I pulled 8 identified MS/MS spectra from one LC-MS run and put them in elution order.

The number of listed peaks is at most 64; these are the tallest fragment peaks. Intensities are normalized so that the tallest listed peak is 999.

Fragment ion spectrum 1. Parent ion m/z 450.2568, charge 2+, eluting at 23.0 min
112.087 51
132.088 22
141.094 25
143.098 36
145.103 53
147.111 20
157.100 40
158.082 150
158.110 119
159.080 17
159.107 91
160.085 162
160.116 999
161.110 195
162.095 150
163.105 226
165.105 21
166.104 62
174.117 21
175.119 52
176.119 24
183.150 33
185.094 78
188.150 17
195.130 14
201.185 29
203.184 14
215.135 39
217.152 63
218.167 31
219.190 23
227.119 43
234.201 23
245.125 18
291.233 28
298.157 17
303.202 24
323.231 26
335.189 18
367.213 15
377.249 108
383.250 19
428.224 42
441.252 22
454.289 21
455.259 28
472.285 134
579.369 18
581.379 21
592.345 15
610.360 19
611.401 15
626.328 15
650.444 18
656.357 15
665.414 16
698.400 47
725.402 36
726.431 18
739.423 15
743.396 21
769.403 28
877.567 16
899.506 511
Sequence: (+42.01)-AASRPLSR
Est. probability: 90%
Modifications: acetylation on the N-terminus
Explained intensity: 25%
Peak labels:
112.087 51 imm R-NH3
132.088 22 ?
141.094 25 ?
143.098 36 ?
145.103 53 ?
147.111 20 ?
157.100 40 a2
158.082 150 ?
158.110 119 ?
159.080 17 ?
159.107 91 ?
160.085 162 ?
160.116 999 ?
161.110 195 ?
162.095 150 ?
163.105 226 ?
165.105 21 ?
166.104 62 ?
174.117 21 ?
175.119 52 y1
176.119 24 ?
183.150 33 ?
185.094 78 b2
188.150 17 ?
195.130 14 ?
201.185 29 ?
203.184 14 ?
215.135 39 ?
217.152 63 ?
218.167 31 ?
219.190 23 ?
227.119 43 ?
234.201 23 ?
245.125 18 y2-NH3
291.233 28 ?
298.157 17 ?
303.202 24 ?
323.231 26 ?
335.189 18 ?
367.213 15 ?
377.249 108 ?
383.250 19 ?
428.224 42 b4
441.252 22 precursor-H2O^2
454.289 21 ?
455.259 28 y4-NH3
472.285 134 y4
579.369 18 ?
581.379 21 ?
592.345 15 ?
610.360 19 ?
611.401 15 ?
626.328 15 ?
650.444 18 ?
656.357 15 ?
665.414 16 ?
698.400 47 y6-NH3
725.402 36 b7
726.431 18 ?
739.423 15 ?
743.396 21 ?
769.403 28 ?
877.567 16 ?
899.506 511 precursor

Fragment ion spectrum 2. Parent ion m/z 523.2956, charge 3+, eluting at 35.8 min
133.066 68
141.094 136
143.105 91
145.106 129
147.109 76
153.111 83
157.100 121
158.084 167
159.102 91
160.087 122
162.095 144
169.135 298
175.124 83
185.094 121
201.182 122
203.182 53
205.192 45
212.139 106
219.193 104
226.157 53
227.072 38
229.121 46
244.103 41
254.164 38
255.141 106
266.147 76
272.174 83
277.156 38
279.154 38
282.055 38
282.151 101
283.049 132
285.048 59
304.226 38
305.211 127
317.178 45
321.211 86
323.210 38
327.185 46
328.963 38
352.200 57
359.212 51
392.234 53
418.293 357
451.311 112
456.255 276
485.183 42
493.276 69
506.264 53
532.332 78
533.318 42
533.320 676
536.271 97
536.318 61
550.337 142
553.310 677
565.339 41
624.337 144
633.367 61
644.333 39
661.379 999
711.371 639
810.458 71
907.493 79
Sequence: (+304.21)-LDQPVSAPPSPR
Est. probability: 99%
Modifications: an iTRAQ 8-plex tag on the N-terminus
Explained intensity: 53%
Peak labels:
133.066 68 ?
141.094 136 ?
143.105 91 ?
145.106 129 ?
147.109 76 ?
153.111 83 ?
157.100 121 ?
158.084 167 ?
159.102 91 ?
160.087 122 ?
162.095 144 ?
169.135 298 ?
175.124 83 ?
185.094 121 ?
201.182 122 ?
203.182 53 ?
205.192 45 ?
212.139 106 ?
219.193 104 ?
226.157 53 ?
227.072 38 ?
229.121 46 ?
244.103 41 ?
254.164 38 ?
255.141 106 y2-NH3
266.147 76 internal APP
272.174 83 y2
277.156 38 y5^2
279.154 38 ?
282.055 38 ?
282.151 101 ?
283.049 132 ?
285.048 59 ?
304.226 38 ?
305.211 127 cleaved tag
317.178 45 ?
321.211 86 ?
323.210 38 ?
327.185 46 ?
328.963 38 ?
352.200 57 ?
359.212 51 ?
392.234 53 ?
418.293 357 b1
451.311 112 ?
456.255 276 y4
485.183 42 ?
493.276 69 ?
506.264 53 ?
532.332 78 ?
533.318 42 ?
533.320 676 b2
536.271 97 y5-NH3
536.318 61 ?
550.337 142 ?
553.310 677 y5
565.339 41 ?
624.337 144 y6
633.367 61 ?
644.333 39 ?
661.379 999 b3
711.371 639 y7
810.458 71 y8
907.493 79 y9

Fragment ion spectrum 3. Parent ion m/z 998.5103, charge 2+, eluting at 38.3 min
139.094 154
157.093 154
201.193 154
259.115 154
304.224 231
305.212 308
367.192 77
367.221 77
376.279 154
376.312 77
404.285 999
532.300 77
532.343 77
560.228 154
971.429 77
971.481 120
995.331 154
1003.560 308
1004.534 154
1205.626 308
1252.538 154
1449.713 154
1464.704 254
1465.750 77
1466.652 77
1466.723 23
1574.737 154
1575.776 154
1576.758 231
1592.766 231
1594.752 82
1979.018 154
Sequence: (+304.21)-VQGSDSDEEVVVATTR
Est. probability: 90%
Modifications: an iTRAQ 8-plex tag on the N-terminus
Explained intensity: 44%
Peak labels:
139.094 154 ?
157.093 154 ?
201.193 154 ?
259.115 154 ?
304.224 231 ?
305.212 308 ?
367.192 77 ?
367.221 77 ?
376.279 154 ?
376.312 77 ?
404.285 999 b1
532.300 77 ?
532.343 77 b2
560.228 154 ?
971.429 77 ?
971.481 120 ?
995.331 154 ?
1003.560 308 y9
1004.534 154 ?
1205.626 308 y11
1252.538 154 ?
1449.713 154 b11
1464.704 254 y14
1465.750 77 ?
1466.652 77 ?
1466.723 23 ?
1574.737 154 y15-H2O
1575.776 154 ?
1576.758 231 ?
1592.766 231 y15
1594.752 82 ?
1979.018 154 ?

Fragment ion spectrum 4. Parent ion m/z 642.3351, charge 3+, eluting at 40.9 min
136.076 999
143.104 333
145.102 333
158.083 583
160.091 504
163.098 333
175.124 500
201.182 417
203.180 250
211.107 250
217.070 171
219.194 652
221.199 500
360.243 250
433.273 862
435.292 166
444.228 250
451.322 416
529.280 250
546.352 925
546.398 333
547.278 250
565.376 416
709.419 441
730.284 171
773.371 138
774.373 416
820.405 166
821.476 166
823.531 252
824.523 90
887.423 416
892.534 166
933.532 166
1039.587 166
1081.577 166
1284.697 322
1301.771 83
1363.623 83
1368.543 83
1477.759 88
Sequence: (+304.21)-QIYLSENPEETAAR
Est. probability: 90%
Modifications: an iTRAQ 8-plex tag on the N-terminus
Explained intensity: 32%
Peak labels:
136.076 999 imm Y
143.104 333 ?
145.102 333 ?
158.083 583 ?
160.091 504 ?
163.098 333 ?
175.124 500 ?
201.182 417 ?
203.180 250 ?
211.107 250 ?
217.070 171 ?
219.194 652 ?
221.199 500 ?
360.243 250 ?
433.273 862 b1
435.292 166 ?
444.228 250 ?
451.322 416 ?
529.280 250 y5-H2O
546.352 925 b2
546.398 333 ?
547.278 250 y5
565.376 416 ?
709.419 441 b3
730.284 171 ?
773.371 138 y7
774.373 416 ?
820.405 166 ?
821.476 166 ?
823.531 252 ?
824.523 90 ?
887.423 416 y8
892.534 166 ?
933.532 166 ?
1039.587 166 ?
1081.577 166 ?
1284.697 322 ?
1301.771 83 ?
1363.623 83 ?
1368.543 83 ?
1477.759 88 ?

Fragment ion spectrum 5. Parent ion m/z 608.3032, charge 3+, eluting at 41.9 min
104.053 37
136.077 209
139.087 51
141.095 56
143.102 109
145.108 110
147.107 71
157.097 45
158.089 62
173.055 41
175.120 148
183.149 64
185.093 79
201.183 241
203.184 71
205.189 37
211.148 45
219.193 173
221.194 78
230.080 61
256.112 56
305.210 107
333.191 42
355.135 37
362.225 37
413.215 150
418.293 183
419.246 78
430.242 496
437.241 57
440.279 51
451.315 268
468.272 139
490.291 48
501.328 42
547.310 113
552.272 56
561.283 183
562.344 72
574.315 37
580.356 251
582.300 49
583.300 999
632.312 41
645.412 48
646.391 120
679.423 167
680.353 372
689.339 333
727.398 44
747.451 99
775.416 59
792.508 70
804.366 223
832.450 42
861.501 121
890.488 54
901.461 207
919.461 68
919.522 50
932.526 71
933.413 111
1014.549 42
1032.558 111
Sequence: (+304.21)-YDPPLEDGAMPSAR
Est. probability: 99%
Modifications: an iTRAQ 8-plex tag on the N-terminus
Explained intensity: 51%
Peak labels:
104.053 37 imm M
136.077 209 imm Y
139.087 51 ?
141.095 56 ?
143.102 109 ?
145.108 110 ?
147.107 71 ?
157.097 45 internal PS-CO
158.089 62 y1-NH3
173.055 41 internal DG
175.120 148 y1
183.149 64 ?
185.093 79 internal PS
201.183 241 ?
203.184 71 ?
205.189 37 ?
211.148 45 ?
219.193 173 ?
221.194 78 ?
230.080 61 ?
256.112 56 ?
305.210 107 cleaved tag
333.191 42 y3
355.135 37 ?
362.225 37 ?
413.215 150 y4-NH3
418.293 183 ?
419.246 78 ?
430.242 496 y4
437.241 57 internal PPLE
440.279 51 a1
451.315 268 ?
468.272 139 b1
490.291 48 ?
501.328 42 ?
547.310 113 ?
552.272 56 ?
561.283 183 y5
562.344 72 ?
574.315 37 ?
580.356 251 ?
582.300 49 ?
583.300 999 b2
632.312 41 y6
645.412 48 ?
646.391 120 ?
679.423 167 ?
680.353 372 b3
689.339 333 y7
727.398 44 ?
747.451 99 ?
775.416 59 ?
792.508 70 ?
804.366 223 y8
832.450 42 ?
861.501 121 ?
890.488 54 b5
901.461 207 ?
919.461 68 ?
919.522 50 ?
932.526 71 ?
933.413 111 y9
1014.549 42 ?
1032.558 111 ?

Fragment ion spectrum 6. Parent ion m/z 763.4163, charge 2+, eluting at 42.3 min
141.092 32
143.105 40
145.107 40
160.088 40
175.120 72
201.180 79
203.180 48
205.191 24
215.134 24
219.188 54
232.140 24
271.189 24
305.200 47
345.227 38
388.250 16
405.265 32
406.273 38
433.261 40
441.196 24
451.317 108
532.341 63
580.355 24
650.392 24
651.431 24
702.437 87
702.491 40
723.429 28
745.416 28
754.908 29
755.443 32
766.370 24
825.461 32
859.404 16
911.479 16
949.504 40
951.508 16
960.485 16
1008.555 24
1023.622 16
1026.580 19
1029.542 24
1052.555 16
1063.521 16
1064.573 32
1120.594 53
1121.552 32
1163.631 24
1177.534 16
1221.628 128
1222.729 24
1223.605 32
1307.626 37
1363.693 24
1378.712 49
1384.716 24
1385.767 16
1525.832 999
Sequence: (+304.21)-TGNFQVTELGR
Est. probability: 90%
Modifications: an iTRAQ 8-plex tag on the N-terminus
Explained intensity: 43%
Peak labels:
141.092 32 ?
143.105 40 ?
145.107 40 ?
160.088 40 ?
175.120 72 y1
201.180 79 ?
203.180 48 ?
205.191 24 ?
215.134 24 ?
219.188 54 ?
232.140 24 y2
271.189 24 ?
305.200 47 ?
345.227 38 y3
388.250 16 ?
405.265 32 ?
406.273 38 ?
433.261 40 ?
441.196 24 ?
451.317 108 ?
532.341 63 ?
580.355 24 ?
650.392 24 ?
651.431 24 ?
702.437 87 ?
702.491 40 ?
723.429 28 ?
745.416 28 ?
754.908 29 precursor-NH3^2
755.443 32 ?
766.370 24 ?
825.461 32 ?
859.404 16 ?
911.479 16 ?
949.504 40 y8
951.508 16 b6
960.485 16 ?
1008.555 24 ?
1023.622 16 ?
1026.580 19 ?
1029.542 24 ?
1052.555 16 b7
1063.521 16 ?
1064.573 32 ?
1120.594 53 y10
1121.552 32 ?
1163.631 24 ?
1177.534 16 ?
1221.628 128 ?
1222.729 24 ?
1223.605 32 ?
1307.626 37 ?
1363.693 24 ?
1378.712 49 ?
1384.716 24 ?
1385.767 16 ?
1525.832 999 precursor

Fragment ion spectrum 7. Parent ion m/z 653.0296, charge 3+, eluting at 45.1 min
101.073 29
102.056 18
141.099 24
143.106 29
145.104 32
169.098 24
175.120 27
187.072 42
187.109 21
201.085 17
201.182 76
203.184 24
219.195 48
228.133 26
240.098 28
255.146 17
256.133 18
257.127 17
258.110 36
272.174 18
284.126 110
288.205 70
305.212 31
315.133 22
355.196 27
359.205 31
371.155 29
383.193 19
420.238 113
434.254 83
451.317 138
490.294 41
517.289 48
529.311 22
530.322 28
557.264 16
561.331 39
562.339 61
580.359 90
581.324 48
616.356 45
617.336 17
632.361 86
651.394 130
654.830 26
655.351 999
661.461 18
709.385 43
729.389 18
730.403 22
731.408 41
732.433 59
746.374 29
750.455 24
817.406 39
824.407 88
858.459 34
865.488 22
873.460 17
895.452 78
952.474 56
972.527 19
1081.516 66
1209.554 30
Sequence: (+304.21)-GQAAVQQLQAEGLSPR
Est. probability: 90%
Modifications: an iTRAQ 8-plex tag on the N-terminus
Explained intensity: 8%
Peak labels:
101.073 29 ?
102.056 18 imm E
141.099 24 ?
143.106 29 ?
145.104 32 ?
169.098 24 ?
175.120 27 y1
187.072 42 ?
187.109 21 ?
201.085 17 ?
201.182 76 ?
203.184 24 ?
219.195 48 ?
228.133 26 y4-NH3^2
240.098 28 ?
255.146 17 y2-NH3
256.133 18 ?
257.127 17 ?
258.110 36 ?
272.174 18 y2
284.126 110 ?
288.205 70 ?
305.212 31 cleaved tag
315.133 22 ?
355.196 27 ?
359.205 31 y3
371.155 29 ?
383.193 19 ?
420.238 113 ?
434.254 83 ?
451.317 138 ?
490.294 41 b2
517.289 48 ?
529.311 22 y5
530.322 28 ?
557.264 16 ?
561.331 39 b3
562.339 61 ?
580.359 90 ?
581.324 48 ?
616.356 45 ?
617.336 17 ?
632.361 86 ?
651.394 130 ?
654.830 26 ?
655.351 999 ?
661.461 18 ?
709.385 43 ?
729.389 18 y7
730.403 22 ?
731.408 41 ?
732.433 59 ?
746.374 29 ?
750.455 24 ?
817.406 39 ?
824.407 88 ?
858.459 34 ?
865.488 22 ?
873.460 17 ?
895.452 78 ?
952.474 56 ?
972.527 19 ?
1081.516 66 ?
1209.554 30 ?

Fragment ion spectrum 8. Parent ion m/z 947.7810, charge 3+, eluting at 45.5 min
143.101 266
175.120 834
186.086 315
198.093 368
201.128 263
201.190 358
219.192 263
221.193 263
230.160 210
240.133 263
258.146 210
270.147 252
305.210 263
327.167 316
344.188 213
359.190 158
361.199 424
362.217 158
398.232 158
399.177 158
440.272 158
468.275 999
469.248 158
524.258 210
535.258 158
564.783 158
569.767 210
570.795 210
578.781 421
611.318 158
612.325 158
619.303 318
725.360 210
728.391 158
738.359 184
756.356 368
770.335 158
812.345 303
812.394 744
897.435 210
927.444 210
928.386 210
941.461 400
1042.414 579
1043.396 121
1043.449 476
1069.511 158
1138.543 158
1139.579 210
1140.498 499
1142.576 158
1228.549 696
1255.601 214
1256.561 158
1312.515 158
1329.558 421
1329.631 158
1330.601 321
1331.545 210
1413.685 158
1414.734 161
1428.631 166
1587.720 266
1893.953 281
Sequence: (+304.21)-YGSGSGQQSVTGVTSVDDSNSYWR
Est. probability: 90%
Modifications: an iTRAQ 8-plex tag on the N-terminus
Explained intensity: 32%
Peak labels:
143.101 266 ?
175.120 834 y1
186.086 315 ?
198.093 368 ?
201.128 263 ?
201.190 358 ?
219.192 263 ?
221.193 263 ?
230.160 210 ?
240.133 263 ?
258.146 210 ?
270.147 252 ?
305.210 263 cleaved tag
327.167 316 ?
344.188 213 ?
359.190 158 internal TGVT
361.199 424 y2
362.217 158 ?
398.232 158 ?
399.177 158 ?
440.272 158 a1
468.275 999 b1
469.248 158 ?
524.258 210 y3
535.258 158 ?
564.783 158 ?
569.767 210 ?
570.795 210 ?
578.781 421 ?
611.318 158 ?
612.325 158 b3
619.303 318 ?
725.360 210 ?
728.391 158 ?
738.359 184 b5-H2O
756.356 368 ?
770.335 158 ?
812.345 303 ?
812.394 744 ?
897.435 210 ?
927.444 210 ?
928.386 210 ?
941.461 400 b7
1042.414 579 y8
1043.396 121 ?
1043.449 476 ?
1069.511 158 b8
1138.543 158 b9-H2O
1139.579 210 ?
1140.498 499 ?
1142.576 158 ?
1228.549 696 ?
1255.601 214 b10
1256.561 158 ?
1312.515 158 y11-NH3
1329.558 421 y11
1329.631 158 ?
1330.601 321 ?
1331.545 210 ?
1413.685 158 b12
1414.734 161 ?
1428.631 166 y12
1587.720 266 ?
1893.953 281 ?

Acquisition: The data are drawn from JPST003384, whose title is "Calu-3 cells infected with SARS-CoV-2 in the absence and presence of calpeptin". The origin of the sample is Homo sapiens. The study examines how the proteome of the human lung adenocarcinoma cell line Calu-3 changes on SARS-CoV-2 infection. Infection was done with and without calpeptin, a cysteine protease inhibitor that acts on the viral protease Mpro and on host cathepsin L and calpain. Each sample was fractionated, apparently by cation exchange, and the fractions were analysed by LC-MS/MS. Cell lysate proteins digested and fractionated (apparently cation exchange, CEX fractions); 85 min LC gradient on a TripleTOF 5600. Recorded for this sample: strain: Calu-3; material: cells. The proteins were cleaved with trypsin. Tandem mass spectra were obtained on TripleTOF 5600.